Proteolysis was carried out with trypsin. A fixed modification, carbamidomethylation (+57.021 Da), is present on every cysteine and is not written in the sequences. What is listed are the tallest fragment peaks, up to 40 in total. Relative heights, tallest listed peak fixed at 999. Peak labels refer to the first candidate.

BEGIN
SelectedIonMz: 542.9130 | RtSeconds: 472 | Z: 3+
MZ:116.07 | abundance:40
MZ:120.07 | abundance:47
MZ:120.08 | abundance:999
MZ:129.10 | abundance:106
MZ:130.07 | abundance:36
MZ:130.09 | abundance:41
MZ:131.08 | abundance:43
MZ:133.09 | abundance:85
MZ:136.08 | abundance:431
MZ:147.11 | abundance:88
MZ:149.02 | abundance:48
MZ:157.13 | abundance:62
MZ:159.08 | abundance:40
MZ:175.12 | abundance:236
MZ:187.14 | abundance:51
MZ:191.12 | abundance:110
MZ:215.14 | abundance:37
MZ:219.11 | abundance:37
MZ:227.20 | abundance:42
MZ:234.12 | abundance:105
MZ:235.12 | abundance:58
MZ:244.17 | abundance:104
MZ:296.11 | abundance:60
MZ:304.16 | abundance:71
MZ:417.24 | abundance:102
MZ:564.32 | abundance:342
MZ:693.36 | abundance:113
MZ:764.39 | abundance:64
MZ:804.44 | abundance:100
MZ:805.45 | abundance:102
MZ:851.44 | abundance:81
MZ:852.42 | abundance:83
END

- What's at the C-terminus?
  Arginine (R).

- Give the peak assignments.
  120.08 [Imm-F], 131.08 [internal AS-CO], 136.08 [Imm-Y], 159.08 [internal AS], 175.12 [y1+], 191.12 [a2+], 219.11 [b2+], 304.16 [y2+], 417.24 [y3+], 564.32 [y4+], 693.36 [y5+], 764.39 [y6+], 851.44 [y7+]

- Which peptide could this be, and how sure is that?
  AFYCYASAEFLER (prob. 99%)